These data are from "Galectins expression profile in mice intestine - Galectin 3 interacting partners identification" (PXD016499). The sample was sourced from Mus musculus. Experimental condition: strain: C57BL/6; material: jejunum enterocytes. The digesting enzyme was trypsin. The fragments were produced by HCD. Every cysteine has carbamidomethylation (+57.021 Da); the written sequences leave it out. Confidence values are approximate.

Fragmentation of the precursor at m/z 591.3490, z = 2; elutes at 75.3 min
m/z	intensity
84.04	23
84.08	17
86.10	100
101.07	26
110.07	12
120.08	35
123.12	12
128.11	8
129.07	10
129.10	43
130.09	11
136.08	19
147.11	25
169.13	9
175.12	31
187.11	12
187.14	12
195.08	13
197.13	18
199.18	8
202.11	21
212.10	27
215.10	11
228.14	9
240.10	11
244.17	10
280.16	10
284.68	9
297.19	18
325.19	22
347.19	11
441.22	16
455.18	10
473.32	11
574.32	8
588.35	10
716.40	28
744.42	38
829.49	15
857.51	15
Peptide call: [+26.0157]-QGLLGINIAEK [80%]
Neutral mass: 1180.683 Da
Interpreted peaks:
m/z 86.10: Imm-L/I
m/z 129.10: y1-H2O+
m/z 744.42: y7+
m/z 212.10: b2+
m/z 101.07: Imm-Q
m/z 147.11: y1+
m/z 84.04: Imm-E-H2O
m/z 325.19: b3+
m/z 297.19: a3+
m/z 84.08: Imm-K-NH3
m/z 857.51: y8+
m/z 195.08: b2-NH3+
m/z 347.19: y3+
m/z 130.09: y1-NH3+
m/z 574.32: y5+